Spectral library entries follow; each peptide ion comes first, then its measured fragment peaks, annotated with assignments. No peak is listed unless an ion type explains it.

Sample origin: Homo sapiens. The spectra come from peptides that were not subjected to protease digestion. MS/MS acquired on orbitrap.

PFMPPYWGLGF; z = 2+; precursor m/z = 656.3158
120.08 / 100 Imm-F
136.08 / 71 Imm-Y
143.12 / 26 internal-GL-CO
159.09 / 62 Imm-W
166.09 / 82 y1
167.12 / 5 internal-PP-CO
171.11 / 22 internal-GL
195.11 / 13 internal-PP
205.10 / 7 y2-H2O
217.13 / 41 a2
223.11 / 67 y2
228.13 / 10 internal-GLG
233.13 / 11 internal-PY-CO
244.11 / 17 internal-WG
245.13 / 45 b2
261.12 / 11 internal-PY
350.15 / 5 internal-YW
357.19 / 6 internal-WGL
358.18 / 48 internal-PPY
375.20 / 19 y4-H2O
376.17 / 9 b3
407.17 / 6 internal-YWG
447.20 / 9 internal-PYW
473.22 / 25 b4
504.22 / 15 internal-PYWG
544.26 / 26 internal-PPYW
601.28 / 21 internal-PPYWG
705.34 / 15 a6
714.36 / 12 internal-PPYWGL
733.34 / 27 b6
936.46 / 8 y8
948.44 / 9 a8
976.44 / 12 b8
Confidence: 99%